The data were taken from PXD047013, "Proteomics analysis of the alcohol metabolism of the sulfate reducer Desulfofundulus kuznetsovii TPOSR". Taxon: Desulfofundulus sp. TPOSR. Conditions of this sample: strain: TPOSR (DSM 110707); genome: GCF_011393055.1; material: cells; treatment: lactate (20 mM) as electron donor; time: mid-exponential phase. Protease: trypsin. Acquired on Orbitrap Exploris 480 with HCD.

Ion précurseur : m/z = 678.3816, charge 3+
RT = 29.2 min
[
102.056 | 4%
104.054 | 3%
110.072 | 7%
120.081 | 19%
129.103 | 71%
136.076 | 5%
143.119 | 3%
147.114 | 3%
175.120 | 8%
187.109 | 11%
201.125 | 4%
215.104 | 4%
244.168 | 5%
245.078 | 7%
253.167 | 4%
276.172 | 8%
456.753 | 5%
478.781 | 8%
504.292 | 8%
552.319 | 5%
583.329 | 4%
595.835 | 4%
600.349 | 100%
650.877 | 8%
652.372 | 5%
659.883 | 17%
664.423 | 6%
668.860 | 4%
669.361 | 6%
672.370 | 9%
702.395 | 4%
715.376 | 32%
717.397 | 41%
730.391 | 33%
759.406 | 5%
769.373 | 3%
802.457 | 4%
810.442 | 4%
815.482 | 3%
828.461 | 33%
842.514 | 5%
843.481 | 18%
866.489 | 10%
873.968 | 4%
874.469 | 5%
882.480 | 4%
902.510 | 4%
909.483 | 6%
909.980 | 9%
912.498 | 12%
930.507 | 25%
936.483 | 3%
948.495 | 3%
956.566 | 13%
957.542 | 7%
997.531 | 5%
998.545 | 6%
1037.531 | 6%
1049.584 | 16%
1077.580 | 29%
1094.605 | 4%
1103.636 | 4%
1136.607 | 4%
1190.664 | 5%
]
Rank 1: LRYAPEISFKLDPSIQR (very strong)
Explained intensity: 71%; Backbone bonds with an ion: 10 of 16
Fragment assignments: 102.056 imm E | 120.081 imm F | 136.076 imm Y | 175.120 y1 | 201.125 int(IS) | 253.167 b2-NH3 | 276.172 int(FK) | 456.753 b8-H2O^2 | 478.781 y8^2 | 504.292 b4 | 552.319 y9^2 | 583.329 b5-H2O | 595.835 y10^2 | 600.349 y5 | 650.877 b11-H2O^2 | 652.372 y11^2 | 659.883 b11^2 | 672.370 parent-H2O^3 | 702.395 a6 | 715.376 y6 | 717.397 b12^2 | 730.391 b6 | 810.442 y7-H2O | 815.482 a7 | 828.461 y7 | 843.481 b7 | 873.968 y15-NH3^2 | 874.469 y15-NH3^2 isotope | 882.480 y15^2 | 902.510 a8 | 912.498 b8-H2O | 930.507 b8 | 956.566 y8 | 1049.584 a9 | 1077.580 b9 | 1103.636 y9 | 1190.664 y10